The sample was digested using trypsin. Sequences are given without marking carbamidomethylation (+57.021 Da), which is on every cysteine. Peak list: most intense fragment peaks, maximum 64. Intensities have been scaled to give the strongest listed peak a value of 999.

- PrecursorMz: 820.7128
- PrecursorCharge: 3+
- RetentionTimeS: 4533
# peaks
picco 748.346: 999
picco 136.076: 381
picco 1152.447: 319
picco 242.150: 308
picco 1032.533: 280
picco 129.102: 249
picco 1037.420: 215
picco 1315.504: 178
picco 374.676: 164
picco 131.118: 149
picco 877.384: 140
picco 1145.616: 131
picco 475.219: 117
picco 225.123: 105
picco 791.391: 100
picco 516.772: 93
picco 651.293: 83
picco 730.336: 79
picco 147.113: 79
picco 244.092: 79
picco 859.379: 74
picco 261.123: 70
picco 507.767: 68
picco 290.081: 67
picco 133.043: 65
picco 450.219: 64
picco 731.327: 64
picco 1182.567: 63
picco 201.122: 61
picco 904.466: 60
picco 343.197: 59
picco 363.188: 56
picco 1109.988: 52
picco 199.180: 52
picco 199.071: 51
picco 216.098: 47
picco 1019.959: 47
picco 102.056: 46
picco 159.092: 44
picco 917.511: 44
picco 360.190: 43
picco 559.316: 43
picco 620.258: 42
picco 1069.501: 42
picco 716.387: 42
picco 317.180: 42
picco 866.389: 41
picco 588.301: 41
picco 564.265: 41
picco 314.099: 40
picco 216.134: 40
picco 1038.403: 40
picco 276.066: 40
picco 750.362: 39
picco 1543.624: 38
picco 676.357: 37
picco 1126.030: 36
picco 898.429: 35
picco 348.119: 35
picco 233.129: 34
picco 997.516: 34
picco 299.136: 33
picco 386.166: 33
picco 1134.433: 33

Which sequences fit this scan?
1) IQTSKPYVDIYDCEPSNSSEK [0.99]

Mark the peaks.
102.056 immonium E; 129.102 y1-H2O; 133.043 immonium C(cam); 136.076 immonium Y; 147.113 y1; 216.134 internal SK; 225.123 b2-NH3; 233.129 internal PY-CO; 242.150 b2; 261.123 internal PY; 276.066 internal DC; 290.081 internal CE; 299.136 internal PSN; 317.180 internal TSK; 343.197 b3; 360.190 internal PYV; 363.188 y3; 374.676 y7(2+); 386.166 internal PSNS; 450.219 y4; 475.219 internal PYVD; 507.767 b9-H2O(2+); 516.772 b9(2+); 564.265 y5; 588.301 internal PYVDI; 651.293 y6; 730.336 y7-H2O; 731.327 y7-NH3; 748.346 y7; 859.379 y8-H2O; 877.384 y8; 917.511 b8; 1032.533 b9; 1037.420 y9; 1109.988 y19(2+); 1134.433 y10-H2O; 1145.616 b10; 1152.447 y10; 1315.504 y11; 1543.624 y13

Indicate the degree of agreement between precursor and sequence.
By calculation the m/z is 820.7127, which means an error of +0.1 ppm.

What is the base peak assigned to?
The signal at m/z 748.346 is annotated y7: the last 7 residues (PSNSSEK), charge 1+.

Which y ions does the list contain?
y1, y3, y4, y5, y6, y7, y8, y9, y10, y11, y13 and y19.